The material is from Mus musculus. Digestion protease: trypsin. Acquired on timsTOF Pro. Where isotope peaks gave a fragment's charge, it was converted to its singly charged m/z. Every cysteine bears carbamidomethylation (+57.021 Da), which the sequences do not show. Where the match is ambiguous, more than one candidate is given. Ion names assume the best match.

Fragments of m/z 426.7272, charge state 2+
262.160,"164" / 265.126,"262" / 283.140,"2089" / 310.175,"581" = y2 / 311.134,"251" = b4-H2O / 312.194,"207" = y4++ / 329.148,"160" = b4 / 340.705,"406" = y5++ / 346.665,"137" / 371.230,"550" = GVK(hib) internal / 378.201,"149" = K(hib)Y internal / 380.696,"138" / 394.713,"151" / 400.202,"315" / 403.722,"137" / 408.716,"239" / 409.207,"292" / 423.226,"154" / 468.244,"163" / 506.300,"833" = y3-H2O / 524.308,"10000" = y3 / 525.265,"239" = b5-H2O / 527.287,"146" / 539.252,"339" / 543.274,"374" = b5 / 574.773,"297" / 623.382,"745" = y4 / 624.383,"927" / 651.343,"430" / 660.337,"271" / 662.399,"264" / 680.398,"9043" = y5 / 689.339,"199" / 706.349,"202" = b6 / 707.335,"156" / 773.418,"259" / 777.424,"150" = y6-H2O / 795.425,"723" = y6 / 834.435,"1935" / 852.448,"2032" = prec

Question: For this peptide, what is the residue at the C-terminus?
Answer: That is lysine (K).

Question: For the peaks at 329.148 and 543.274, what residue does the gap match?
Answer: Observed difference: 214.126. Matching residue: lysine (K) with hydroxyisobutyrylation. Residue mass: 214.132.

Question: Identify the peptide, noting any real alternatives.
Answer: GDGVK(hib)YK [highly likely, 90%]